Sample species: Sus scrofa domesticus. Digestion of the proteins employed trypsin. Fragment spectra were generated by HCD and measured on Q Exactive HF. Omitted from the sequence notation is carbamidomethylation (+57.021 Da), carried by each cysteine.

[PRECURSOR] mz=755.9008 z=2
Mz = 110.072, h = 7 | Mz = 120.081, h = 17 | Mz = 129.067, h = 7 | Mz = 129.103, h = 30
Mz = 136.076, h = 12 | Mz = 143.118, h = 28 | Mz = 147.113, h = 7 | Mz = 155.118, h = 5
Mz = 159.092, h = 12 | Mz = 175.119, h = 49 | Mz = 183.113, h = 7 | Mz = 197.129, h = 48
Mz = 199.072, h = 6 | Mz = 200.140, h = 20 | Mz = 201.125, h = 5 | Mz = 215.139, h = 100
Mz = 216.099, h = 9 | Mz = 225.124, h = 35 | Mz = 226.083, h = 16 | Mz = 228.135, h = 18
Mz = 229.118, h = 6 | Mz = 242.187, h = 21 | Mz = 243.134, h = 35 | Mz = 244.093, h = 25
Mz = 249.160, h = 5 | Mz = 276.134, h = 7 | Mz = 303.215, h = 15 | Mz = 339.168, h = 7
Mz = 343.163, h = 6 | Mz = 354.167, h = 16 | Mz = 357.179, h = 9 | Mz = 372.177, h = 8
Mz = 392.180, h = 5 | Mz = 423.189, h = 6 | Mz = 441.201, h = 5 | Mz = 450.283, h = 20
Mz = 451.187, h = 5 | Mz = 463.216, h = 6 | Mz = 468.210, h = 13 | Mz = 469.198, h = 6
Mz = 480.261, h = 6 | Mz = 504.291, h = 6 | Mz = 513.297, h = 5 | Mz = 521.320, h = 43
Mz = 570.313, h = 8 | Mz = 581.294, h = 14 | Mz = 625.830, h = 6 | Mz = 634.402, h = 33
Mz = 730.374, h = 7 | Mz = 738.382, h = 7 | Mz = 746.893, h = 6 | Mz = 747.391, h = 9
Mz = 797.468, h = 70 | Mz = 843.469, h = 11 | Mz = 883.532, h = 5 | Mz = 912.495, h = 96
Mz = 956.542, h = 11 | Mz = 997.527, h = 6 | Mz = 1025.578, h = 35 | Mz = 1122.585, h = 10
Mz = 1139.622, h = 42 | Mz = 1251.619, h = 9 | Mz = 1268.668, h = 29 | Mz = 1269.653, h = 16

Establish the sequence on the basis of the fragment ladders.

The precursor has m/z 755.9008 and charge 2+, which gives a neutral mass of 1509.787 Da.

y ions: C-terminus first, starting mass water plus a proton (19.018):
y1 175.119: +156.101 = R
y2 303.215: +128.096 = K
y3 450.283: +147.068 = F
y4 521.320: +71.037 = A
y5 634.402: +113.082 = L/I
y6 797.468: +163.066 = Y
y7 912.495: +115.027 = D
y8 1025.578: +113.083 = L/I
y9 1139.622: +114.044 = N
y10 1268.668: +129.046 = E
Subtracting the last y ion from MH+: 242.13 = perhaps E + L/I, or K + N (order unknown)

b ladder, read from the N-terminal end, beginning with a proton (1.007):
b2 243.134: +242.127 = perhaps E + L/I, or K + N (order unknown)
b3 372.177: +129.043 = E

These singly charged ions give only part of the sequence: <242.127>ENLDYLAFKR. Read L as L or I.

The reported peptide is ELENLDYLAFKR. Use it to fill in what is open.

242.127 Da is EL, whose residues add up to 242.127.
Peptide mass: 1509.783 Da (calculated).

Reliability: 99%
Assigned peaks:
imm F 120.08
imm Y 136.08
y1 175.12
internal-NL-CO 200.14
internal-LD-CO 201.13
a2 215.14
internal-EN-CO 216.10
b2-H2O 225.12
internal-EN-H2O 226.08
internal-NL 228.14
internal-LD 229.12
b2 243.13
internal-EN 244.09
y2 303.22
internal-LEN-H2O 339.17
internal-NLD 343.16
b3-H2O 354.17
internal-LEN 357.18
b3 372.18
internal-LDY 392.18
y3 450.28
internal-DYLA 463.22
b4-H2O 468.21
b4-NH3 469.20
y4-NH3 504.29
y8 2+ 513.30
y4 521.32
y9 2+ 570.31
b5-H2O 581.29
y10-H2O 2+ 625.83
y5 634.40
precursor-H2O 2+ 746.89
precursor-NH3 2+ 747.39
y6 797.47
y7 912.50
y8 1025.58
y9-NH3 1122.59
y9 1139.62
y10 1268.67